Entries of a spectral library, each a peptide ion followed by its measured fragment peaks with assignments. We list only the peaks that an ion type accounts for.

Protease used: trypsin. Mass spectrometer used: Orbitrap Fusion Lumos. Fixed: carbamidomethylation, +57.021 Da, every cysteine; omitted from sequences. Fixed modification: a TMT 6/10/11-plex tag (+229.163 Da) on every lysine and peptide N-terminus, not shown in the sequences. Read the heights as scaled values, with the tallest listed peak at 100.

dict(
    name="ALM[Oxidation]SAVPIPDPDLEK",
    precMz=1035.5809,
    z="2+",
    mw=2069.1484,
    mz_values=[211.14, 213.09, 230.17, 273.21, 301.21, 326.17, 376.28, 386.30, 414.29, 497.33, 505.32, 561.33, 584.36, 618.40, 620.37, 648.36, 655.40, 691.40, 719.40, 754.47, 790.47, 812.47, 818.46, 830.48, 945.51, 964.60, 1003.58, 1024.55, 1028.60, 1042.56, 1176.68, 1240.68, 1252.70, 1351.77, 1422.81],
    intensity_values=[5.38, 6.98, 37.89, 12.99, 25.85, 3.47, 23.05, 12.92, 20.06, 15.48, 12.54, 4.48, 20.56, 42.04, 3.63, 9.52, 58.74, 6.13, 18.10, 44.04, 5.74, 4.96, 23.67, 100.00, 3.49, 8.91, 12.74, 3.88, 4.96, 43.55, 5.22, 3.46, 32.86, 3.85, 5.08],
    ann=["internal PI", "internal PD", "cleaved tag", "a1", "b1", "internal IPD", "y1", "a2", "b2", "b3-CH4SO", "y2", "b3", "b4-CH4SO", "y3", "a4", "b4", "b5-CH4SO", "a5", "b5", "b6-CH4SO", "a6", "y5-H2O", "b6", "y5", "y6", "b8-CH4SO", "prec-CH4SO++", "y7-H2O", "b8", "y7", "b10-CH4SO", "b10", "y9", "y10", "y11"]
)
Match confidence: 99%

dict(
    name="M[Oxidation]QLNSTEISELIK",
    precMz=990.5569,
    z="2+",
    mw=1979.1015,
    mz_values=[230.17, 330.17, 376.28, 377.20, 441.27, 489.36, 505.26, 554.35, 602.44, 668.39, 731.49, 732.39, 755.42, 818.52, 856.47, 931.60, 958.56, 985.52, 1060.64, 1098.60, 1161.69, 1185.64, 1248.73, 1314.67],
    intensity_values=[100.00, 4.87, 87.27, 10.59, 46.66, 30.46, 8.12, 17.77, 20.55, 20.75, 10.85, 6.13, 13.36, 24.68, 9.75, 8.94, 29.03, 32.37, 9.80, 14.85, 4.94, 7.39, 7.58, 12.60],
    ann=["cleaved tag", "internal EIS", "y1", "b1", "b2-CH4SO", "y2", "b2", "b3-CH4SO", "y3", "b4-CH4SO", "y4", "b4", "b5-CH4SO", "y5", "b6-CH4SO", "y6", "prec-CH4SO++", "b7-CH4SO", "y7", "b8-CH4SO", "y8", "b9-CH4SO", "y9", "b10-CH4SO"]
)
Match confidence: 99%